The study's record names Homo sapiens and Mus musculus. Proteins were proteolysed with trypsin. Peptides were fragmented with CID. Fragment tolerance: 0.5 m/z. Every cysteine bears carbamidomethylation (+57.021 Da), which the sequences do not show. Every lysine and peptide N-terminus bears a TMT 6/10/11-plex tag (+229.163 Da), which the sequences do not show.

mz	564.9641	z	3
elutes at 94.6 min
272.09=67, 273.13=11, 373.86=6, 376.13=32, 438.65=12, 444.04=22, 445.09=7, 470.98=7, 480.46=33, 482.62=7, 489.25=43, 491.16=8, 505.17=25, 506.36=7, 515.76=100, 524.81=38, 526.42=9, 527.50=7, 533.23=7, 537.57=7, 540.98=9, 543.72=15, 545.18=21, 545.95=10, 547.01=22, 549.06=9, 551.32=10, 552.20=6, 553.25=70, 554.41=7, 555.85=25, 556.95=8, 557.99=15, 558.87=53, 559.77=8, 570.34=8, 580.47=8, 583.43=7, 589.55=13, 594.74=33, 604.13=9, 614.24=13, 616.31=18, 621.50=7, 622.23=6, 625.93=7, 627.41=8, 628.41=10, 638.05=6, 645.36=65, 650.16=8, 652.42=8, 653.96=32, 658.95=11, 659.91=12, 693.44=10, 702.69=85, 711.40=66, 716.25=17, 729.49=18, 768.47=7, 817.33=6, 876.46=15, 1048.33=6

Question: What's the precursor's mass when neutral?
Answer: Mass (neutral) 1691.870 Da, computed as (m/z − 1.00728) × 3.

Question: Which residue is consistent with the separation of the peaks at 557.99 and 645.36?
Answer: The two peaks differ by 87.37; this matches serine (S), residue mass 87.03.

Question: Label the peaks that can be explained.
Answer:
272.09: y2
444.04: y4
445.09: y4 M+1
480.46: b7-H2O²⁺
482.62: y9²⁺
489.25: b7²⁺
515.76: b8-H2O²⁺
524.81: b8²⁺
557.99: y5
558.87: p-H2O³⁺
614.24: b4
616.31: b10-H2O²⁺
645.36: y6
653.96: b11²⁺
711.40: b12²⁺
716.25: y7
729.49: b5
817.33: y8
876.46: b6
1048.33: b8

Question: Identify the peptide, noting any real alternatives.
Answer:
- TVAIDFTASNGDPR	99%